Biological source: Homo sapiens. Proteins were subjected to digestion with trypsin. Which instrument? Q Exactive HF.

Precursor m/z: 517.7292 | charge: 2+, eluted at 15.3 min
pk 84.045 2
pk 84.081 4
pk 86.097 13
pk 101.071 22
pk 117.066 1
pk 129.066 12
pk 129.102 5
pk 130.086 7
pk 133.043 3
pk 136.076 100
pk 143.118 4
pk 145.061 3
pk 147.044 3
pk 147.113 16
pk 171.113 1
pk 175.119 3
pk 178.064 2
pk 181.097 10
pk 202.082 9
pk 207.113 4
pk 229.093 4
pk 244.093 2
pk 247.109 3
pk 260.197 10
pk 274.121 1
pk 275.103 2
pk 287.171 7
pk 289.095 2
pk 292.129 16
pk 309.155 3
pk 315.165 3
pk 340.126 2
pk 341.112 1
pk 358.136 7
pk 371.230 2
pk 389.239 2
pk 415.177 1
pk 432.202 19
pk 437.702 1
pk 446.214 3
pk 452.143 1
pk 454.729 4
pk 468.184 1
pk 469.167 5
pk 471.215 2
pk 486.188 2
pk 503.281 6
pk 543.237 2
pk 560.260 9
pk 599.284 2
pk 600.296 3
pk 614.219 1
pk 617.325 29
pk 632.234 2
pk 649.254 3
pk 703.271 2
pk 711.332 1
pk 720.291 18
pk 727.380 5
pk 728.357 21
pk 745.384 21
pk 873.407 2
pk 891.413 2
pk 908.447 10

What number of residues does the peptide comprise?
9 residues.

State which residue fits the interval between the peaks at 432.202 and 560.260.
A residue mass of 128.059, that of glutamine (Q), matches the observed gap of 128.058.

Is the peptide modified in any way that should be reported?
Yes. Modification list: carbamidomethylation on C5 and carbamidomethylation on C8.

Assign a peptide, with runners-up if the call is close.
SGGLC[Carbamidomethyl]QPC[Carbamidomethyl]R
Estimated confidence: high, 99%

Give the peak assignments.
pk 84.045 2 imm Q-NH3
pk 84.081 4 ?
pk 86.097 13 imm L/I
pk 101.071 22 imm Q
pk 117.066 1 a(2)
pk 129.066 12 ?
pk 129.102 5 ?
pk 130.086 7 ?
pk 133.043 3 imm C(cam)
pk 136.076 100 ?
pk 143.118 4 ?
pk 145.061 3 b(2)
pk 147.044 3 ?
pk 147.113 16 ?
pk 171.113 1 ?
pk 175.119 3 y(1)
pk 178.064 2 ?
pk 181.097 10 ?
pk 202.082 9 b(3)
pk 207.113 4 ?
pk 229.093 4 ?
pk 244.093 2 ?
pk 247.109 3 ?
pk 260.197 10 ?
pk 274.121 1 ?
pk 275.103 2 ?
pk 287.171 7 a(4)
pk 289.095 2 ?
pk 292.129 16 ?
pk 309.155 3 ?
pk 315.165 3 b(4)
pk 340.126 2 ?
pk 341.112 1 ?
pk 358.136 7 ?
pk 371.230 2 ?
pk 389.239 2 ?
pk 415.177 1 y(3)-NH3
pk 432.202 19 y(3)
pk 437.702 1 ?
pk 446.214 3 ?
pk 452.143 1 ?
pk 454.729 4 ?
pk 468.184 1 ?
pk 469.167 5 ?
pk 471.215 2 ?
pk 486.188 2 ?
pk 503.281 6 ?
pk 543.237 2 y(4)-NH3
pk 560.260 9 y(4)
pk 599.284 2 ?
pk 600.296 3 ?
pk 614.219 1 ?
pk 617.325 29 ?
pk 632.234 2 ?
pk 649.254 3 ?
pk 703.271 2 y(5)-NH3
pk 711.332 1 ?
pk 720.291 18 y(5)
pk 727.380 5 ?
pk 728.357 21 ?
pk 745.384 21 ?
pk 873.407 2 ?
pk 891.413 2 ?
pk 908.447 10 ?

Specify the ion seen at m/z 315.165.
Ion: b(4). m/z: 315.165. Corresponds to the first 4 residues (SGGL), charge 1+.

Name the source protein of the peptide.
Properdin (CFP, P27918), residues 68 to 76.

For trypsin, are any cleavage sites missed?
No missed sites.

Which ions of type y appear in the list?
y1, y3, y4 and y5.